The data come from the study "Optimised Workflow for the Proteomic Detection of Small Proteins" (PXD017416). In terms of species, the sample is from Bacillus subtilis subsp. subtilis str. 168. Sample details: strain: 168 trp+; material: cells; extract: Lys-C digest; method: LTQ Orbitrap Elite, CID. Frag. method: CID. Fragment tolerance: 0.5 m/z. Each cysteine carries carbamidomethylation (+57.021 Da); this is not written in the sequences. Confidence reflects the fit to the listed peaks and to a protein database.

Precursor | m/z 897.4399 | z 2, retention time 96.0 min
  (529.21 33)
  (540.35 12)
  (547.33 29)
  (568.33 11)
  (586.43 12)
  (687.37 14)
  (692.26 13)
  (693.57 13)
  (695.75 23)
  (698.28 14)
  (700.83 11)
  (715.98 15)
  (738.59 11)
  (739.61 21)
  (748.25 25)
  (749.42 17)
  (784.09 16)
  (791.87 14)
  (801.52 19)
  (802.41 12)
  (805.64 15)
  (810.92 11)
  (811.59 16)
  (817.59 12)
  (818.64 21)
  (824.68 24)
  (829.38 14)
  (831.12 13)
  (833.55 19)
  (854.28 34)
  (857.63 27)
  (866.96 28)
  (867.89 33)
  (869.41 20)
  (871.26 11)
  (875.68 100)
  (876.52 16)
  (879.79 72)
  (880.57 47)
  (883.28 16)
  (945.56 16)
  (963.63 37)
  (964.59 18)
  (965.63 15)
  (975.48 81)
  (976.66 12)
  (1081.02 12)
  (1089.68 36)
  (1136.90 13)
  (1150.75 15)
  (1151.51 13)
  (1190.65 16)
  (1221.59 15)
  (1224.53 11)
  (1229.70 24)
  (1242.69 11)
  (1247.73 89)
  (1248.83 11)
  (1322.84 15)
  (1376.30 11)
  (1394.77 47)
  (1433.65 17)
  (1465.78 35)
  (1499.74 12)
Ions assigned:
m/z 547.33: b6 or y5
m/z 586.43: b7-18
m/z 687.37: b8-18
m/z 801.52: b9-18
m/z 818.64: y16^2+
m/z 975.48: y9
m/z 976.66: y9 13C
m/z 1089.68: y10
m/z 1190.65: y11
m/z 1229.70: b13-18 or y12-18
m/z 1247.73: y12
m/z 1248.83: y12 13C
m/z 1394.77: y13
m/z 1433.65: b15
m/z 1465.78: y14
Suggested sequence: TGGIAFGTNPEMAADLTK (high, 99%)
PTMs: none | Monoisotopic mass: 1792.8665 Da | Source protein: Dihydroorotate dehydrogenase B (NAD(+)), catalytic subunit (pyrD, P25996) | Protein's organism: Bacillus subtilis